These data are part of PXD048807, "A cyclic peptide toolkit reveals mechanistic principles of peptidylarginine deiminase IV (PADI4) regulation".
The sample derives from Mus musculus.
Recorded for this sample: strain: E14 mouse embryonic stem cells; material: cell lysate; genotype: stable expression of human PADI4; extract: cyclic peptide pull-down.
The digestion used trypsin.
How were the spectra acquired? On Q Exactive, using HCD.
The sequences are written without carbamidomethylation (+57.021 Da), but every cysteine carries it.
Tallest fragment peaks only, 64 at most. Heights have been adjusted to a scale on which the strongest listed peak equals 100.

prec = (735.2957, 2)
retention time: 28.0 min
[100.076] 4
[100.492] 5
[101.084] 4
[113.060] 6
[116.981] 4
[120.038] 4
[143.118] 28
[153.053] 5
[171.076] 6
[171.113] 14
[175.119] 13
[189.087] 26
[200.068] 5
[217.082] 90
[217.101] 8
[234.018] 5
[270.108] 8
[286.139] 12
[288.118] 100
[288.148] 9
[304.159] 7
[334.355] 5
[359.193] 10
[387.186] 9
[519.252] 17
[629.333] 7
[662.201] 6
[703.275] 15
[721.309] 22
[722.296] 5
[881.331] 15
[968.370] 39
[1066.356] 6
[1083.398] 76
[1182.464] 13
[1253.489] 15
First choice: SEAVDSCSDSQER
Confidence: very high
Error: +2.2 ppm; Explained intensity: 84%; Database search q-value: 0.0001; Protein: Telomere-associated protein RIF1 (Rif1, Q6PR54); Protein positions: 1407-1419; Species: Mus musculus; Residues whose order the peaks leave open: S1-E2, S8-D9, S10-Q11
Labelled peaks:
[100.076] 4 "none"
[100.492] 5 "none"
[101.084] 4 "none"
[113.060] 6 "none"
[116.981] 4 "none"
[120.038] 4 "none"
[143.118] 28 "internal-AV-CO"
[153.053] 5 "none"
[171.076] 6 "none"
[171.113] 14 "internal-AV"
[175.119] 13 "y1"
[189.087] 26 "a2"
[200.068] 5 "none"
[217.082] 90 "b2"
[217.101] 8 "none"
[234.018] 5 "none"
[270.108] 8 "b3-H2O"
[286.139] 12 "internal-AVD"
[288.118] 100 "b3"
[288.148] 9 "none"
[304.159] 7 "y2"
[334.355] 5 "none"
[359.193] 10 "a4"
[387.186] 9 "b4"
[519.252] 17 "y4"
[629.333] 7 "none"
[662.201] 6 "none"
[703.275] 15 "none"
[721.309] 22 "y6"
[722.296] 5 "none"
[881.331] 15 "y7"
[968.370] 39 "y8"
[1066.356] 6 "y9-NH3"
[1083.398] 76 "y9"
[1182.464] 13 "y10"
[1253.489] 15 "y11"